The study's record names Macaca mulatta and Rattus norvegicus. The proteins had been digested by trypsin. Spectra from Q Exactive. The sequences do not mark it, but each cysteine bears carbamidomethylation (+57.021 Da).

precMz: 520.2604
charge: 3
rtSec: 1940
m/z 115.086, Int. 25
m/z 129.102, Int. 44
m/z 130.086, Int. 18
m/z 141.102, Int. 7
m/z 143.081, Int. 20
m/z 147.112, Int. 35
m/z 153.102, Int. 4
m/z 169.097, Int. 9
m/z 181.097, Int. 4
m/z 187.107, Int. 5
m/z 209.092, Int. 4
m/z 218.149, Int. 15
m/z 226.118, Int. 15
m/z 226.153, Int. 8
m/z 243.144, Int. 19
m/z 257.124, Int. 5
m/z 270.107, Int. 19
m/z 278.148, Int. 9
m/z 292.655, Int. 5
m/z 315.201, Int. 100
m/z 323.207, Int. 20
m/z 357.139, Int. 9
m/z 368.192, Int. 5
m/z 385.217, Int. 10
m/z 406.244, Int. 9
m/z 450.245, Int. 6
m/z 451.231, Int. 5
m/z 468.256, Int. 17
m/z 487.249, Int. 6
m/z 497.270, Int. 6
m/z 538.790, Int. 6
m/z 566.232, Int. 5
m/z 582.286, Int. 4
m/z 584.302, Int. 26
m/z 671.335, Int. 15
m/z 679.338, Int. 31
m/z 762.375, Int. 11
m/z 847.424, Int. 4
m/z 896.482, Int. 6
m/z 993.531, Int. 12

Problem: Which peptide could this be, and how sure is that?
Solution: AANKT[Phospho]PPKSPGDPAK (0.99)

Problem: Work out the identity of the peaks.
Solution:
115.086,a2
129.102,y1-H2O
130.086,y1-NH3
141.102,PA-CO internal
143.081,b2
147.112,y1
169.097,PA internal
218.149,y2
226.153,PK internal
243.144,NK internal
257.124,b3
270.107,PGD internal
292.655,y6++
315.201,y3
323.207,PPK internal
357.139,SPGD internal
368.192,b4-NH3
385.217,b4
468.256,b5-H3PO4
487.249,y5
497.270,y10++
538.790,y11-H3PO4++
566.232,b5
582.286,PKSPGD internal
584.302,y6
671.335,y7
896.482,y9
993.531,y10

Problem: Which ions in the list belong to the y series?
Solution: y1, y2, y3, y5, y6, y7, y9 and y10.

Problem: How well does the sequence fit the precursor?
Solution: The deviation from the calculated m/z of 520.2590 is +2.7 ppm.

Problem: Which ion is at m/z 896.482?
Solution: The peak at m/z 896.482 belongs to y9, i.e. the last 9 residues (PKSPGDPAK), charge 1+.